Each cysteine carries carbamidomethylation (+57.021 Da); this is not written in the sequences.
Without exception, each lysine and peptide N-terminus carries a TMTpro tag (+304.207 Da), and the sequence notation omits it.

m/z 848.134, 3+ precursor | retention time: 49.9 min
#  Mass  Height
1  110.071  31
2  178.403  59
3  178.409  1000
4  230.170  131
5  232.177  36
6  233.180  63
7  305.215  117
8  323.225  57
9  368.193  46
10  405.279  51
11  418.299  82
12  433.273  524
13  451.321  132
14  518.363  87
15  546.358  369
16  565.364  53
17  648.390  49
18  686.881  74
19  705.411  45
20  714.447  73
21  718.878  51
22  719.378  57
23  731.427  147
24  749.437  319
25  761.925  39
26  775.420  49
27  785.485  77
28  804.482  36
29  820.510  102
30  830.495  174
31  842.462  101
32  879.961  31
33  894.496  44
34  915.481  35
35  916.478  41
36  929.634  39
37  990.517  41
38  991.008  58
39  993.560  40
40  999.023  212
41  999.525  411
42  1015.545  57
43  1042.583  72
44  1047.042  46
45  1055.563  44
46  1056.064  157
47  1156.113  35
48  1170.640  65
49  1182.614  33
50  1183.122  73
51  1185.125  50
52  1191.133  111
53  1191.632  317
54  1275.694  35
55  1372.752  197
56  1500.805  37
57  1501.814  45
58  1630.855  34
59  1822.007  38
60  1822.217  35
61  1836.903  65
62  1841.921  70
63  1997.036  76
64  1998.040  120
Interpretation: no reliable match

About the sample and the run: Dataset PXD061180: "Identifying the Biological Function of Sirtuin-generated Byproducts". The sample is from Homo sapiens. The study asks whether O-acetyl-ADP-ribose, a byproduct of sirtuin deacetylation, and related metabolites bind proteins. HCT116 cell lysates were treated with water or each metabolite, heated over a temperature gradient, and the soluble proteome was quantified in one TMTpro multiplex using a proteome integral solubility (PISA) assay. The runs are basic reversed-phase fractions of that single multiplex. The sample: strain: HCT116; material: cell lysate; extract: soluble fraction after 48-58 °C heat gradient; multiplexed treatments: water control, O-acetyl-ADP-ribose, ADP-ribose, nicotinamide, NAD, AMP (1 mM each). Digest: trypsin. MS instrument: Orbitrap Fusion Lumos | fragmentation: HCD.